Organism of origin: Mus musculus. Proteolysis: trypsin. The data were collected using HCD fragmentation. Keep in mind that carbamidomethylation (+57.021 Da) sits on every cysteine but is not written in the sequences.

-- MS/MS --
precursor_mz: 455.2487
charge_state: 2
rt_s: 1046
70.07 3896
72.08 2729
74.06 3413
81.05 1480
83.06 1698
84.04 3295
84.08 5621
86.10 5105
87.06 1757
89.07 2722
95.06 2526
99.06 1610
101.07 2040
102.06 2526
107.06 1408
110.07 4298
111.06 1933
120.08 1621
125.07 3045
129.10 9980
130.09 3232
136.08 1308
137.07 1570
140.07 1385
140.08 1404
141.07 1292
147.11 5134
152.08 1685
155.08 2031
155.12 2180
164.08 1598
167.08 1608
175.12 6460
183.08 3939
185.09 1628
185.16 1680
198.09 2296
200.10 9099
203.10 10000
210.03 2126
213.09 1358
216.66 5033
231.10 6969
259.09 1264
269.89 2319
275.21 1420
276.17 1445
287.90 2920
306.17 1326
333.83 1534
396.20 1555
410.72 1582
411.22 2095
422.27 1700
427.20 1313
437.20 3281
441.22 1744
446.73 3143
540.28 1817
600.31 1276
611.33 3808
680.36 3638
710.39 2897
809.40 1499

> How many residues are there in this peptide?
Number of residues: 8.

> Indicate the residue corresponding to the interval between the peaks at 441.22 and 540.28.
The peaks are 99.06 apart, matching valine (V) with residue mass 99.07.

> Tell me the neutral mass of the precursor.
Neutral mass: 908.483 Da; formula: (m/z − 1.00728) × 2.

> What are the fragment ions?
{"175.12": "y(1) +R", "441.22": "y(3) +HE", "540.28": "y(4) +V", "611.33": "y(5) +A", "306.17": "y(5) 2+", "710.39": "y(6) +V", "200.10": "b(2) +AQ", "410.72": "y(7)-H2O 2+", "411.22": "y(7)-NH3 2+", "183.08": "b(2)-NH3", "72.08": "immonium V", "84.04": "immonium E-H2O", "101.07": "immonium Q", "102.06": "immonium E", "110.07": "immonium H"}

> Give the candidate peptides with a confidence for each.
{"AQVAVHER": "near certain"}